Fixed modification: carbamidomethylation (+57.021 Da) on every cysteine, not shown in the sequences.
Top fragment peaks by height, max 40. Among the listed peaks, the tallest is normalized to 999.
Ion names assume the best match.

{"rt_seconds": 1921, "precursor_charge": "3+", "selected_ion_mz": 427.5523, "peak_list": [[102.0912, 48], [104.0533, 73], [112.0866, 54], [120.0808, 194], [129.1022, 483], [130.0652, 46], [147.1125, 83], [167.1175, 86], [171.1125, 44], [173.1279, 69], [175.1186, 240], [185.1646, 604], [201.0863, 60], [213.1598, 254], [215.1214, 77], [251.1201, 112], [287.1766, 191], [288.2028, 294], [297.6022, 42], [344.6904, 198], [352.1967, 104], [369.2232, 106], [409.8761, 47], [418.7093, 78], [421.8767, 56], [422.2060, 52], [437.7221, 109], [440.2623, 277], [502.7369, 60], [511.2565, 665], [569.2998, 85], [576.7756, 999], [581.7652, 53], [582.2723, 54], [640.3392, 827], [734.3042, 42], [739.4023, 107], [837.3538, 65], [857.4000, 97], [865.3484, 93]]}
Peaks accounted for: 175.1186 = y1; 288.2028 = y2; 287.1766 = y4^2; 344.6904 = y5^2; 437.7221 = y7^2; 511.2565 = y8^2; 576.7756 = y9^2; 421.8767 = precursor-NH3^3; 104.0533 = Imm-M; 112.0866 = Imm-R-NH3; 120.0808 = Imm-F
Best candidate: KMFGEDREIR
Posterior probability: 0.99
Alternative assignments: n/a
PTMs: none
Molecular formula: C54H89N17O17S
Error: +0.6 ppm
Share of listed intensity explained: 43%
Cleavages seen: 7 of 9
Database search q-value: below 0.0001
Species: Bacillus atrophaeus
Residues whose order the peaks leave open: G4-E5, R7-E8
Probable co-eluting peptide: IVAEAPPR (2+, m/z 426.75): 213.1598 = b2; 369.2232 = y3; 440.2623 = y4; 569.2998 = y5; 640.3392 = y6

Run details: The biological material was derived from Bacillus atrophaeus ATCC 9372. Sample details: strain: ATCC 9372; material: spores; extract: SDS-PAGE single band, trypsin digest. Digestion was done with trypsin. The experiment used Q Exactive HF as its mass spectrometer.